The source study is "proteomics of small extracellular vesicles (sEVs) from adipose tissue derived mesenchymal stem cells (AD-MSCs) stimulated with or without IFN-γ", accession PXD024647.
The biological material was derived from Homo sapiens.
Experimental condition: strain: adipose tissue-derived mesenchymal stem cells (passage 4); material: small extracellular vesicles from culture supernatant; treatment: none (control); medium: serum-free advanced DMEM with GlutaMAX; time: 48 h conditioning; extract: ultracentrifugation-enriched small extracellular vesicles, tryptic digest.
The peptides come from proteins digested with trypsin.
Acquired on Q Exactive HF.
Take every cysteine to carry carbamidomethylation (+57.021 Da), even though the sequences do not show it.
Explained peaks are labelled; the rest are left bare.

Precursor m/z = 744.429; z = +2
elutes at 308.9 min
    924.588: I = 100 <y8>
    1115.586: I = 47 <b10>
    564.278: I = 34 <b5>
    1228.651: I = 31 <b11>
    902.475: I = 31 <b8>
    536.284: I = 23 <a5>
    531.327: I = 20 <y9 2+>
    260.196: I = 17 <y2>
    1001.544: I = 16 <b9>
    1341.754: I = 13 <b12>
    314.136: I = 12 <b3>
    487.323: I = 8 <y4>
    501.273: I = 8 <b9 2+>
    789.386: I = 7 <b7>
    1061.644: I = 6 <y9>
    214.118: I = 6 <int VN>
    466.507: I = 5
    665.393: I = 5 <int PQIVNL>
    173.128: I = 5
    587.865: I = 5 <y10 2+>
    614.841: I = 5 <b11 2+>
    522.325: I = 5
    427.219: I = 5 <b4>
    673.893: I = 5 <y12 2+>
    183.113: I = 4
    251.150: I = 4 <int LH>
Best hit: [+27.9949]-IGDLHPQIVNLLK
Est. probability: 0.80
Observed mass: 1486.843 Da